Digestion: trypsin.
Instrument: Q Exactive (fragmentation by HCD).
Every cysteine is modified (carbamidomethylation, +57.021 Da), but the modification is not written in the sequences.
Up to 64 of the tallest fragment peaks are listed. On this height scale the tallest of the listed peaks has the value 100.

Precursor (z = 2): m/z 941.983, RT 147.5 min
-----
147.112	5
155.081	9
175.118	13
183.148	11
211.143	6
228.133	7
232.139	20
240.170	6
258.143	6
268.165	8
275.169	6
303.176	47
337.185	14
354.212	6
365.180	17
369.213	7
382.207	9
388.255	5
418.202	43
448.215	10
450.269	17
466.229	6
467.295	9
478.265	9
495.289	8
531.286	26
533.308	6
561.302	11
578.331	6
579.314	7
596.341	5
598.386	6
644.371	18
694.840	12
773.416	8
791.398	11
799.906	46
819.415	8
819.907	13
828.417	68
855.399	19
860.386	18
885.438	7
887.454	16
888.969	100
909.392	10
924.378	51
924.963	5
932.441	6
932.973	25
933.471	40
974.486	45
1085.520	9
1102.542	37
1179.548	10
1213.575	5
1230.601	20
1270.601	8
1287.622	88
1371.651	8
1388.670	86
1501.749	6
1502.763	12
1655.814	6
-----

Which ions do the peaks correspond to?
175.12: y1 +R | 232.14: y2 +G | 303.18: y3 +A | 418.20: y4 +D | 531.29: y5 +L | 644.37: y6 +L | 773.42: y7 +E | 887.45: y8 +N | 974.49: y9 +S | 1102.54: y10 +Q | 1230.60: y11 +Q | 1287.62: y12 +G | 1388.67: y13 +T | 694.84: y13^2+ | 1501.75: y14 +I | 799.91: y15^2+ +P | 1655.81: y16 +G | 828.42: y16^2+ | 885.44: y17^2+ +N | 228.13: b2 +LN | 382.21: b4 +GP | 495.29: b5 +I | 596.34: b6 +T | 1085.52: y10-17 | 1213.58: y11-17 | 1270.60: y12-17 | 1371.65: y13-17 | 791.40: y15-17^2+ | 819.42: y16-18^2+ | 819.91: y16-17^2+ | 365.18: b4-17 | 478.27: b5-17 | 578.33: b6-18 | 579.31: b6-17 | 354.21: a4 | 467.30: a5 | 932.97: precursor-18^2+ | 933.47: precursor-17^2+ | 155.08: internal-GP | 183.15: internal-PI-28 | 211.14: internal-PI | 268.17: internal-GPI | 369.21: internal-GPIT

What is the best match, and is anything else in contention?
LNGPITGQQSNELLDAGR 0.99

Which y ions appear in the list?
y1, y2, y3, y4, y5, y6, y7, y8, y9, y10, y11, y12, y13, y14, y15, y16 and y17.

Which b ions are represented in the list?
b2, b4, b5 and b6.